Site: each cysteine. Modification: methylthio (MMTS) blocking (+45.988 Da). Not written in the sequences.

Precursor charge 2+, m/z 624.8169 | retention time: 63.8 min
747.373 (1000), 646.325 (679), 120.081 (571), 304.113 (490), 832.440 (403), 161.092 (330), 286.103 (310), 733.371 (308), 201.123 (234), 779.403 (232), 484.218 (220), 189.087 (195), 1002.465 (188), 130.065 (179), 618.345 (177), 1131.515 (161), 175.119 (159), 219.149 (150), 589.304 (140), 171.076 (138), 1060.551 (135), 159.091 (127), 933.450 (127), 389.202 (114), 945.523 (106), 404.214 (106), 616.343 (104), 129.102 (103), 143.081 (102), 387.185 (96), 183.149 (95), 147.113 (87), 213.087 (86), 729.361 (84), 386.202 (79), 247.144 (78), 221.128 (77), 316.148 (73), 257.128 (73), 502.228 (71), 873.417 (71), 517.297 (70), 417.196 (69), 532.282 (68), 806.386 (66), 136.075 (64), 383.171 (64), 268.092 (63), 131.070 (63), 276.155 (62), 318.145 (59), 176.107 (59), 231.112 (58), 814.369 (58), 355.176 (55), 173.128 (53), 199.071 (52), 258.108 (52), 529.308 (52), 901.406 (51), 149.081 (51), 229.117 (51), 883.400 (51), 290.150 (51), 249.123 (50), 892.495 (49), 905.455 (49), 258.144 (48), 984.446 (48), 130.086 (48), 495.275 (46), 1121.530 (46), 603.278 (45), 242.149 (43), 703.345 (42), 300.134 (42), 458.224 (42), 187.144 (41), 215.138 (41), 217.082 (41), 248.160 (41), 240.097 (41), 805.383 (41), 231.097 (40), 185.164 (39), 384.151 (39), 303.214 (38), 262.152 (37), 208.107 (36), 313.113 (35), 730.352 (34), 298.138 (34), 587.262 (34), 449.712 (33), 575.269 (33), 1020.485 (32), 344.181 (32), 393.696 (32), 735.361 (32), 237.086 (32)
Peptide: TSDIVDTLQEK
Chance of being right: 0.99
Monoisotopic mass: 1247.6245 Da | Matched intensity: 33% | Bonds covered: 9 of 10 | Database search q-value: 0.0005 | From protein: ATP-dependent 6-phosphofructokinase (PFK, A0A176VE92) | Position in protein: 271-281 | Organism: Marchantia polymorpha | Order not fixed by the main ion series: T1-S2
Interpreted peaks: y(1)-H2O (129.102), y(1)-NH3 (130.086), y(1) (147.113), a(2) (161.092), b(2)-H2O (171.076), b(2) (189.087), y(2)-H2O (258.144), y(2) (276.155), b(3)-H2O (286.103), int SDI-H2O (298.138), b(3) (304.113), int SDI (316.148), y(3)-H2O (386.202), y(3)-NH3 (387.185), a(4) (389.202), y(3) (404.214), b(4) (417.196), int DTLQ (458.224), y(4) (517.297), y(5) (618.345), y(6) (733.371), y(7) (832.440), y(8) (945.523), y(9) (1060.551)

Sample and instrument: Taxon: Marchantia polymorpha. Protease: trypsin. How were the spectra acquired? On Orbitrap Exploris 480, using HCD.